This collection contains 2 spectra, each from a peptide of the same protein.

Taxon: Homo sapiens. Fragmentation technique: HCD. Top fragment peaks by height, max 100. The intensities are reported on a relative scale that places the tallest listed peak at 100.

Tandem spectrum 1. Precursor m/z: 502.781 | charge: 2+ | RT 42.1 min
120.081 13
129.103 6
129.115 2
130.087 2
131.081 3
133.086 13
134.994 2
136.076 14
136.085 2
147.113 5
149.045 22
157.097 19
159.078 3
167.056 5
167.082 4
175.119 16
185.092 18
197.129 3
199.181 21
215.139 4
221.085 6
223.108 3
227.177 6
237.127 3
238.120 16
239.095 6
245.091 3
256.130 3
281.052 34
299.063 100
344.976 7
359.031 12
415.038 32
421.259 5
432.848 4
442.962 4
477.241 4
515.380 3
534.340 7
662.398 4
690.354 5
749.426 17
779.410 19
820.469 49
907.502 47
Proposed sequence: PSASQLFVR [99%]
Ions assigned: 820.47 = y(7)+, 907.50 = y(8)+, 157.10 = a(2)+, 185.09 = b(2)+, 749.43 = y(6)+, 238.12 = b(3)-H2O+, 175.12 = y(1)+, 120.08 = imm. F, 534.34 = y(4)+, 421.26 = y(3)+, 167.08 = b(2)-H2O+, 662.40 = y(5)+, 256.13 = b(3)+, 129.12 = imm. R

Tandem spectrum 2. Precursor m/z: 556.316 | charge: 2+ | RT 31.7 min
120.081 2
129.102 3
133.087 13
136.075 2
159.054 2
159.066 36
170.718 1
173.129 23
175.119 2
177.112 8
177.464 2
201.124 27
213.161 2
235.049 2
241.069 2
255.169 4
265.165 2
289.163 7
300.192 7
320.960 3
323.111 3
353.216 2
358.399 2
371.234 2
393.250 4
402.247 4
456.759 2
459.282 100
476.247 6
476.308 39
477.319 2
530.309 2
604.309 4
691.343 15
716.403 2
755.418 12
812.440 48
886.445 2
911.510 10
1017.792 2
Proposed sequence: SLVGPQQLGGR [99%]
Ions assigned: 812.44 = y(8)+, 201.12 = b(2)+, 173.13 = a(2)+, 755.42 = y(7)+, 911.51 = y(9)+, 289.16 = y(3)+, 300.19 = b(3)+, 402.25 = y(4)+, 175.12 = y(1)+, 530.31 = y(5)+

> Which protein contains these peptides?
SH3KBP1-binding protein 1 (SHKBP1, Q8TBC3).

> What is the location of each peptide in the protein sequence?
SLVGPQQLGGR (144-154), PSASQLFVR (515-523).

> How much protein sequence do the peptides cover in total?
That is 20 of 707 residues, so 3%.